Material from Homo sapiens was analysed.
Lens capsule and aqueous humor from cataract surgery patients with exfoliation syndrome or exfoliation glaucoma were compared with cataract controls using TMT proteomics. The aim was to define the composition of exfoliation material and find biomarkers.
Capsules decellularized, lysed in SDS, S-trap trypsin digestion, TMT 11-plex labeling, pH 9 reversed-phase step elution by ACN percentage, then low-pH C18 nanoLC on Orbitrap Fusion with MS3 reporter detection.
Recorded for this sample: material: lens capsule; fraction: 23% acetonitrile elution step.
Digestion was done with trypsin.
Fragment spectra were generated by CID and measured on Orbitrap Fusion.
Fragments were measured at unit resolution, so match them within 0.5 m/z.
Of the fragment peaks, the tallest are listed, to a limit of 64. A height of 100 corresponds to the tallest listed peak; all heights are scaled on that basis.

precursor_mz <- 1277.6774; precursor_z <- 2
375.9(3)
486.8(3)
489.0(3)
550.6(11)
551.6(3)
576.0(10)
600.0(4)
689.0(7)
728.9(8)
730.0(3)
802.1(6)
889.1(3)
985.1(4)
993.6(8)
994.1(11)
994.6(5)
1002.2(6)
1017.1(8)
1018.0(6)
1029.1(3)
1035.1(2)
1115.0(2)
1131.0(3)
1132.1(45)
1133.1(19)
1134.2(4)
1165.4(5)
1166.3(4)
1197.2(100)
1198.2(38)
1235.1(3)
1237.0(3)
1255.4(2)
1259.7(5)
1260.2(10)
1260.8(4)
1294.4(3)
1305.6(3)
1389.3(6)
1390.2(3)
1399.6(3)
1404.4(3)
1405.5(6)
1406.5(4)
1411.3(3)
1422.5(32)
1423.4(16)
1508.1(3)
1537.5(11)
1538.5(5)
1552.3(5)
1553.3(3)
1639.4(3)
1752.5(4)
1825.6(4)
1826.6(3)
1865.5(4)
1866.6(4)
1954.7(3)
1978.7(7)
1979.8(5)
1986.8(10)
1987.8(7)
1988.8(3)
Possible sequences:
  (tmt)-QEIEC(cam)QN(deam)QEYSLLLSIK(tmt) (85%)
  (tmt)-QEIEC(cam)QNQ(deam)EYSLLLSIK(tmt) (10%)
Modifications: a TMT 6/10/11-plex tag on the N-terminus, carbamidomethylation on C5, deamidation on N7 and a TMT 6/10/11-plex tag on K17; Elemental formula: C106[13C]8H186N24[15N]2O37S; Precursor error: +0.0 ppm; Explained intensity: 54%; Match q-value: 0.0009; Organism: Homo sapiens; Stretches of unproven order: Q1-E2
Peak labels under the best match: y1 (375.9); y2 (489.0); y3 (576.0); y4 (689.0); y5 (802.1); y7 (1002.2); y8 (1165.4); y9 (1294.4); y10 (1422.5); y11 (1537.5); y13 (1825.6); y14 (1954.7); b2 (486.8); b3 (600.0); b4 (728.9); b5 (889.1); b6 (1017.1); b7 (1132.1); b8 (1260.2); b9 (1389.3); b10 (1552.3); b11 (1639.4); b12 (1752.5); b13 (1865.5); b14 (1978.7); y10-H2O (1404.4); y10-NH3 (1405.5); b7-NH3 (1115.0); b4 isotope (730.0); b6 isotope (1018.0); b7 isotope (1133.1); y8 isotope (1166.3); b9 isotope (1390.2); y10-NH3 isotope (1406.5); y10 isotope (1423.4); y11 isotope (1538.5); b10 isotope (1553.3); y13 isotope (1826.6); b13 isotope (1866.6); b14 isotope (1979.8)